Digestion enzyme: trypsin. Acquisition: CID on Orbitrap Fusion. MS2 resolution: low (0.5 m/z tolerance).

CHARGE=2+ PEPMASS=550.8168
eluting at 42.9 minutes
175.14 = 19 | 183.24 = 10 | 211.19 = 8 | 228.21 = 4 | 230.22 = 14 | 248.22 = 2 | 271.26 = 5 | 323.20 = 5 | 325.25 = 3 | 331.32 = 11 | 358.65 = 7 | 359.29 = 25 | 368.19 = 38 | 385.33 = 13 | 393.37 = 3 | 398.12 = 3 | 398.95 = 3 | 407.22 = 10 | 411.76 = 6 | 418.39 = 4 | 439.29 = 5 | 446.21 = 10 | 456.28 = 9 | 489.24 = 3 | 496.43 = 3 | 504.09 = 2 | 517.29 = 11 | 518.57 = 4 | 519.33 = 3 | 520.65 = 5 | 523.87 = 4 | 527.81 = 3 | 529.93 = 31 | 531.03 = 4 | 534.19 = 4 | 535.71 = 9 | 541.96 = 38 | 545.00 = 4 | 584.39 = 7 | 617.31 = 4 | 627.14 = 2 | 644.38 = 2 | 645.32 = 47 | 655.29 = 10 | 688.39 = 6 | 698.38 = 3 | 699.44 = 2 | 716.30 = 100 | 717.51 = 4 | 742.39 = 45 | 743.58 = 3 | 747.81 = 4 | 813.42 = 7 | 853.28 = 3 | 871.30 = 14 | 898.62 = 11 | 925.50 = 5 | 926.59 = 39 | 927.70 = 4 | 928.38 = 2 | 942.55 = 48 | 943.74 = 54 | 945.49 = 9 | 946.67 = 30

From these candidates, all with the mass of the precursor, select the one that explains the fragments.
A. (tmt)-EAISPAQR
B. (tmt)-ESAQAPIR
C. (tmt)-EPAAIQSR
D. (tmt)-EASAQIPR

B, i.e. (tmt)-ESAQAPIR. b and y ion matches: 4 for A, 14 for B, 7 for C and 8 for D.

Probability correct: 99%
Assigned peaks:
y1	175.14
y2-NH3	271.26
a1	331.32
b1	359.29
y3-NH3	368.19
y3	385.33
a2	418.39
y4-NH3	439.29
b2	446.21
y4	456.28
a3	489.24
b3	517.29
precursor-H2O++	541.96
y5	584.39
a4	617.31
b4	645.32
y6	655.29
a5	688.39
b5-H2O	698.38
b5	716.30
y7	742.39
y7 13C	743.58
b6	813.42
b7	926.59
b7 13C	927.70